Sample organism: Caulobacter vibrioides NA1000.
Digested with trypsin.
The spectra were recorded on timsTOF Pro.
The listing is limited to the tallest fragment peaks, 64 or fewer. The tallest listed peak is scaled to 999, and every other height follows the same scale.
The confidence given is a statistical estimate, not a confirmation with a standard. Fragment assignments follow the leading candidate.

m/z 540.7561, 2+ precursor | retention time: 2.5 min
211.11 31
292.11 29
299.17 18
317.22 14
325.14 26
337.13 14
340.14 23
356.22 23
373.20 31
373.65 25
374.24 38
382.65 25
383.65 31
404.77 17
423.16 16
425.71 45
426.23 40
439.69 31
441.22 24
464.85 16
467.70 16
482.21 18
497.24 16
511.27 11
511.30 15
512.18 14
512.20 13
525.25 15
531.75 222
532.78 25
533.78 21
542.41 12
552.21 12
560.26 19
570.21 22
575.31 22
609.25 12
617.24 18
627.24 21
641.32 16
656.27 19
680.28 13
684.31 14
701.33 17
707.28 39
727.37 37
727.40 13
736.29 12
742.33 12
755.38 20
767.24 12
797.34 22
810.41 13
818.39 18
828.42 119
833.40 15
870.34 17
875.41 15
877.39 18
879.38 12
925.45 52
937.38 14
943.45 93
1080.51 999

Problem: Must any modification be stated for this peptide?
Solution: Modifications to report: none.

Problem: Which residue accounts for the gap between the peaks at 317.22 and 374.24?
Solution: The gap comes to 57.02. The residue that fits is glycine (G), residue mass 57.02.

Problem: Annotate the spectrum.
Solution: 317.22 [y3+] | 374.24 [y4+] | 511.30 [y5+] | 727.37 [y7+] | 828.42 [y8+] | 943.45 [y9+] | 570.21 [b5+] | 707.28 [b6+] | 382.65 [b7++] | 877.39 [b8+] | 467.70 [b9++] | 810.41 [y8-H2O+] | 925.45 [y9-H2O+] | 423.16 [b4-H2O+] | 552.21 [b5-H2O+] | 373.65 [b7-H2O++] | 531.75 [precursor-H2O++] | 1080.51 [precursor+]

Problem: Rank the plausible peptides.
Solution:
#1 HDTSEHGLGK: very strong

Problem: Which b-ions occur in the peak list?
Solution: b5, b6, b7, b8 and b9.

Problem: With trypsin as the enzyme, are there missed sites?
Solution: Missed sites: 0.